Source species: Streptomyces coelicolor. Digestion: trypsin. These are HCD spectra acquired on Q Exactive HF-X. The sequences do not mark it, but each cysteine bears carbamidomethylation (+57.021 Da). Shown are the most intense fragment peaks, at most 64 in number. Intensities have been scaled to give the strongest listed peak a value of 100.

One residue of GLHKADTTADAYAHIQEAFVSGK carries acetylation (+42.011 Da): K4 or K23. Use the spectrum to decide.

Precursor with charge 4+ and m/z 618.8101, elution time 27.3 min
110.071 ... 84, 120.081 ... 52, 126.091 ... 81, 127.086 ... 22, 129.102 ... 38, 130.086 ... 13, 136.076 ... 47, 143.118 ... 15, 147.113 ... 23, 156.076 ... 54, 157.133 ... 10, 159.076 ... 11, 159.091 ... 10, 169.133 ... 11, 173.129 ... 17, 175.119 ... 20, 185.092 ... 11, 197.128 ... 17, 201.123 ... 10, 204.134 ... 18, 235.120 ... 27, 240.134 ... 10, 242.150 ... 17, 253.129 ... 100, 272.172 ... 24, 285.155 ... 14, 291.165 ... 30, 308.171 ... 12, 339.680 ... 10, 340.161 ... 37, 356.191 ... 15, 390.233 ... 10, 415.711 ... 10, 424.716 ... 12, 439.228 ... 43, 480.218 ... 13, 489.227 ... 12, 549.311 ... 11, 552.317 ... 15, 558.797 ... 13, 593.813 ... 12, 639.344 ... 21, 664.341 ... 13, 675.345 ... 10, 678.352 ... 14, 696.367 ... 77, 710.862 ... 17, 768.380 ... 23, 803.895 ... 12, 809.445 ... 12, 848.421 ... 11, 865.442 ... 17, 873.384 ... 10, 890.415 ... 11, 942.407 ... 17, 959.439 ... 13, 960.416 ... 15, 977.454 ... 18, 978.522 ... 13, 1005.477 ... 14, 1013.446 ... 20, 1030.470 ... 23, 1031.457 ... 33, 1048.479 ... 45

Modified at K4: GLHK[Acetyl]ADTTADAYAHIQEAFVSGK. The ions y1 at 147.113, y3 at 291.165 and y14 2+ at 768.380 fit K4 and not K23.

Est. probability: 0.99
Annotation: {"y1": 147.113, "y2": 204.134, "y3": 291.165, "y4": 390.233, "y8": 865.442, "y9": 978.522, "y11 2+": 593.813, "y12 2+": 675.345, "y13 2+": 710.862, "y14 2+": 768.380, "y15 2+": 803.895, "b3": 308.171, "b5": 549.311, "b6": 664.341, "y1-H2O": 129.102, "y1-NH3": 130.086, "b8-H2O": 848.421, "b8-H2O 2+": 424.716, "a2": 143.118, "immonium H": 110.071, "immonium F": 120.081, "immonium K(ac)-NH3": 126.091, "immonium Y": 136.076}